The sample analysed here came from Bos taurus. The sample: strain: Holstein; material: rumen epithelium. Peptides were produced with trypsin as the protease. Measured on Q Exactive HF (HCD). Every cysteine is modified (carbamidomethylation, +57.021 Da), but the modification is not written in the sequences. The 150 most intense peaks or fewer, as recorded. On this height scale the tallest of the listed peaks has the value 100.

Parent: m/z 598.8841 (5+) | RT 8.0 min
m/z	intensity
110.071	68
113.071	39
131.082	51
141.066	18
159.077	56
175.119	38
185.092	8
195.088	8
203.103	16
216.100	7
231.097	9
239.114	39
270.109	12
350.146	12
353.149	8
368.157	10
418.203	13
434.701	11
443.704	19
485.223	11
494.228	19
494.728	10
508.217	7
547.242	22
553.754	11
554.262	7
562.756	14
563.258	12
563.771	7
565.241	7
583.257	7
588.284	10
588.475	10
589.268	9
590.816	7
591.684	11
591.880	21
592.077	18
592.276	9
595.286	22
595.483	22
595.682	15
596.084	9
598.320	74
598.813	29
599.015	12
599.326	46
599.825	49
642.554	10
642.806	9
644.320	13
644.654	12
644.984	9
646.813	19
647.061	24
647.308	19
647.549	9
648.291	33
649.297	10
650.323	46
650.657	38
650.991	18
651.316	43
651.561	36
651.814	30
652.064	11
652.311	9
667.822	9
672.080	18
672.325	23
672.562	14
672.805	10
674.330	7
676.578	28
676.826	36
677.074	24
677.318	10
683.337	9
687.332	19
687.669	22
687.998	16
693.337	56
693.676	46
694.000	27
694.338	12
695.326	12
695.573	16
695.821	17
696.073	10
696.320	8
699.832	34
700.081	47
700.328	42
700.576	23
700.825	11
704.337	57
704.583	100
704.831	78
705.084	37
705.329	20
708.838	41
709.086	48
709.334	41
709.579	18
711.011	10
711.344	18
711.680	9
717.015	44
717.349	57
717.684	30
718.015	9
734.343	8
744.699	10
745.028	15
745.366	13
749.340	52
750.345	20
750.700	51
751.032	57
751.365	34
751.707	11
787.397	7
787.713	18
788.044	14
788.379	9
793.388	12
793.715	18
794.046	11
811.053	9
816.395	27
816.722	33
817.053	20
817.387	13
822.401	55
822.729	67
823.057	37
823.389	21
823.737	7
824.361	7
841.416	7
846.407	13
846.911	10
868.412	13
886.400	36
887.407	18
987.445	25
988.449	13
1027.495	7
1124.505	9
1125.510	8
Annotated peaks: 175.119 -> y1, 418.203 -> y3, 547.242 -> y4, 648.291 -> y5, 749.340 -> y6, 886.400 -> y7, 443.704 -> y7++, 987.445 -> y8, 494.228 -> y8++, 1124.505 -> y9, 562.756 -> y9++, 846.407 -> y14++, 650.323 -> y16+++, 693.337 -> y17+++, 717.015 -> y18+++, 750.700 -> y19+++, 793.388 -> y20+++, 822.401 -> y21+++, 159.077 -> b2, 434.701 -> y7-H2O++, 485.223 -> y8-H2O++, 553.754 -> y9-H2O++, 141.066 -> b2-H2O, 270.109 -> b3-H2O, 508.217 -> b5-H2O, 131.082 -> a2, 595.286 -> parent-H2O^5, 595.483 -> parent-NH3^5, 185.092 -> int TT-H2O, 203.103 -> int TT, 231.097 -> int TE, 239.114 -> int TH, 350.146 -> int ETH-H2O, 368.157 -> int ETH, 110.071 -> immonium H, 494.728 -> y8++ isotope, 554.262 -> y9-H2O++ isotope, 563.258 -> y9++ isotope, 595.682 -> parent-NH3^5 isotope, 649.297 -> y5 isotope, 650.657 -> y16+++ isotope, 650.991 -> y16+++ 2nd isotope, 693.676 -> y17+++ isotope, 717.349 -> y18+++ isotope, 717.684 -> y18+++ 2nd isotope, 718.015 -> y18+++ 3rd isotope, 750.345 -> y6 isotope, 751.032 -> y19+++ isotope, 751.365 -> y19+++ 2nd isotope, 793.715 -> y20+++ isotope, 794.046 -> y20+++ 2nd isotope, 822.729 -> y21+++ isotope, 823.057 -> y21+++ 2nd isotope, 823.389 -> y21+++ 3rd isotope, 846.911 -> y14++ isotope, 887.407 -> y7 isotope, 988.449 -> y8 isotope, 1125.510 -> y9 isotope
Assignment: GTETHSQTAETRPQTQIHTHTTEQDR
Posterior probability: 99%
PTMs: none; Formula: C120H192N42O48; Calculated mass: 2989.3874 Da; Precursor mass error: -1.1 ppm; Explained intensity: 44%; Species: Bos taurus; Stretches of unproven order: G1-T2, E3-H5, T11-R12, P13-I17, Q24-D25